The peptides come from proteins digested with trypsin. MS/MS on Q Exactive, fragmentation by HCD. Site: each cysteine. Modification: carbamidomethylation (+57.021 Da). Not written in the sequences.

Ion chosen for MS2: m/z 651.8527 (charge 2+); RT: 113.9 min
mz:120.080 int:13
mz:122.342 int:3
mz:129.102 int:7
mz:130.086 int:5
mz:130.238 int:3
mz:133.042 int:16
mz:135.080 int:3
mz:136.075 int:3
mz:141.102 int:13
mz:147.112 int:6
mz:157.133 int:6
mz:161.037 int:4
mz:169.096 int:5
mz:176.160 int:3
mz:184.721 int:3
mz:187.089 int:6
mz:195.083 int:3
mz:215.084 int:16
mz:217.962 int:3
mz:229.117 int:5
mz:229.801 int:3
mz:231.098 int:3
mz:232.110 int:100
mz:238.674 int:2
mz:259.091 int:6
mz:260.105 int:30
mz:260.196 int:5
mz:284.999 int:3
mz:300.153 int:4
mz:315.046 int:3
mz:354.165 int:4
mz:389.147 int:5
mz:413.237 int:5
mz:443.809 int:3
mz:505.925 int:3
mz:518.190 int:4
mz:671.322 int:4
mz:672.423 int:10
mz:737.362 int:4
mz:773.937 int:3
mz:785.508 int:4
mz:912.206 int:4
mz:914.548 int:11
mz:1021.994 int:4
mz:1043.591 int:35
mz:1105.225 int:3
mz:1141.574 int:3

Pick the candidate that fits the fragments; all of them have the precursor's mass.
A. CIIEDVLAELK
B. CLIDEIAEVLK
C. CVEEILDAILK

CVEEILDAILK, choice C. Totals of matched b and y ions: 3 for A, 3 for B and 9 for C.

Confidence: secure, 99%
What each peak is: y1-H2O 129.102 | y1-NH3 130.086 | a1 133.042 | y1 147.112 | VE internal 229.117 | EE-CO internal 231.098 | a2 232.110 | EE internal 259.091 | b2 260.105 | y2 260.196 | LDA internal 300.153 | b3 389.147 | ILDA internal 413.237 | b4 518.190 | y6 672.423 | y7 785.508 | y8 914.548 | y9 1043.591